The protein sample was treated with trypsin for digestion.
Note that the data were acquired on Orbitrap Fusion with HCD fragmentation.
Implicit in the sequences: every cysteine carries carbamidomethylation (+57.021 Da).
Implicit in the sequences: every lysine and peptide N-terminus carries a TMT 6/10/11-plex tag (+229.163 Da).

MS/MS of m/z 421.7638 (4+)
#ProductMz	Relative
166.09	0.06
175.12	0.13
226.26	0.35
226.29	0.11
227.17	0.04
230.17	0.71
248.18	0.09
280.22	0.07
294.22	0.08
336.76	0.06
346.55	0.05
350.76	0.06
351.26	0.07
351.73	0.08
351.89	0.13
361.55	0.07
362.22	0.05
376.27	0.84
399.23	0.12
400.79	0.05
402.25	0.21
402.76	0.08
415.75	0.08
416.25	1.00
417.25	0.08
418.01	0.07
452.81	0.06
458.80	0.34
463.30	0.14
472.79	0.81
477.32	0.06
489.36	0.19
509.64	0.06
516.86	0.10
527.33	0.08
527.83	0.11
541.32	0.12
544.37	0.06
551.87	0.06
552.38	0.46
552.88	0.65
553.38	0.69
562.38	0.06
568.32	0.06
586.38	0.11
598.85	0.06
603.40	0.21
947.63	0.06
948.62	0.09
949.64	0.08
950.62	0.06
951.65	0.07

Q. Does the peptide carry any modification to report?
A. No reportable modification.

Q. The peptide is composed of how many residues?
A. 8 residues.

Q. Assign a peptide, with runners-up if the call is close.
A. DKELHNIK
Certainty: firm, 99%

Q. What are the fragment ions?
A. 230.17 (whole tag); 351.73 (b2++); 362.22 (y4-NH3++); 376.27 (y1+); 399.23 (b6+++); 416.25 (b3++); 472.79 (b4++); 489.36 (y2+); 541.32 (b5++); 586.38 (y3-NH3+); 603.40 (y3+)

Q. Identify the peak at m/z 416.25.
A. The ion observed at m/z 416.25 is b3++. It represents the first 3 residues (DKE), charge 2+.

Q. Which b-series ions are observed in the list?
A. b2, b3, b4, b5 and b6.